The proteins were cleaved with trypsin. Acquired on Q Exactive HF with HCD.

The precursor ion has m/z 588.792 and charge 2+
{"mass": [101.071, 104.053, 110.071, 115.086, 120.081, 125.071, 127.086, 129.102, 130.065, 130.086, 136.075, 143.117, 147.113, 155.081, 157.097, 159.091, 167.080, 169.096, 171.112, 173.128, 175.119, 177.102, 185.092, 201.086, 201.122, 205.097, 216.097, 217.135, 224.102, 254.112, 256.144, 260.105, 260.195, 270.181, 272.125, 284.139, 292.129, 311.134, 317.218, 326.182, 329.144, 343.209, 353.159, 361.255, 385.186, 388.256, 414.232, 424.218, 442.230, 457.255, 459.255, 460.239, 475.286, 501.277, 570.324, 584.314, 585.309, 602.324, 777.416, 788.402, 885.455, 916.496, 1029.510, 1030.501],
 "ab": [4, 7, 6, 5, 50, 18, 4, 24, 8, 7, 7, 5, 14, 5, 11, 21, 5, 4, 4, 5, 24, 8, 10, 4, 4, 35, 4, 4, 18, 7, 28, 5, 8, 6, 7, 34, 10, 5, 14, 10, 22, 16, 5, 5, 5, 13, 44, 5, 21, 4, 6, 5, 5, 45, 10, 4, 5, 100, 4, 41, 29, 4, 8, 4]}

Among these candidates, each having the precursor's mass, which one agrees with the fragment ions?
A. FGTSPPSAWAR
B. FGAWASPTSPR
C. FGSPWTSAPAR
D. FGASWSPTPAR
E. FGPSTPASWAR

Option C. Tally of matched b and y ions: 3 for A, 3 for B, 9 for C, 4 for D and 4 for E.

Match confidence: almost certain, 99%
Explained peaks: y6 602.324 | immonium F 120.081 | y5 501.277 | y7 788.402 | b2 205.097 | internal PW 284.139 | y8 885.455 | internal PW-CO 256.144 | y1 175.119 | immonium W 159.091 | y3 343.209 | internal SP-CO 157.097 | y3-NH3 326.182 | b3 292.129 | internal SP 185.092 | y10 1029.510 | a2 177.102 | internal PWT 385.186 | internal SP-H2O 167.080 | internal AP 169.096 | y6-H2O 584.314